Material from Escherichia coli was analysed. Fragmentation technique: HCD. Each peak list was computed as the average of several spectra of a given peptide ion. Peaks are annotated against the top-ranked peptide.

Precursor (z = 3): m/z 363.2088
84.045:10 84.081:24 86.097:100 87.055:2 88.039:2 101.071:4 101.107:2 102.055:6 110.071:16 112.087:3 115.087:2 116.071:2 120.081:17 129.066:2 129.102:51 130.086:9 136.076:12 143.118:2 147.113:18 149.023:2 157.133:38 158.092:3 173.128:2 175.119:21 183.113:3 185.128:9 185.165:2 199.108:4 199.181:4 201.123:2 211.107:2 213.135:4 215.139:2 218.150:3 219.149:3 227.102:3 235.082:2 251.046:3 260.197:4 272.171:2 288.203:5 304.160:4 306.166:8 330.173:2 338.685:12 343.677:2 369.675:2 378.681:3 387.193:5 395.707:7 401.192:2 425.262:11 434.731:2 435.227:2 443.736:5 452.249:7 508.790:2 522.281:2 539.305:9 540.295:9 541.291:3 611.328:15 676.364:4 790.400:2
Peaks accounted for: y1 +R (175.12), y2 +L (288.20), y3 +H (425.26), y3²⁺ (213.14), y4 +N (539.31), y5 +H (676.36), y5²⁺ (338.69), y6 +N (790.40), y6²⁺ (395.71), y7²⁺ +L (452.25), y8²⁺ +L (508.79), b2 +AL (185.13), y1-NH3 (158.09), y4-NH3 (522.28), y5-NH3²⁺ (330.17), y6-NH3²⁺ (387.19), y7-NH3²⁺ (443.74), a2 (157.13), L/I immonium (86.10), N immonium (87.06), H immonium (110.07), R-NH3 immonium (112.09)
Call: ALLNHNHLR
Probability: 99%
PTMs: none; Theoretical neutral mass: 1086.6047 Da; Intensity explained: 51%; Bond coverage: 8 of 8; Source protein: HTH-type transcriptional repressor CsqR (csqR, P32144); Position in protein: 114-122; Residues the ladder does not order: none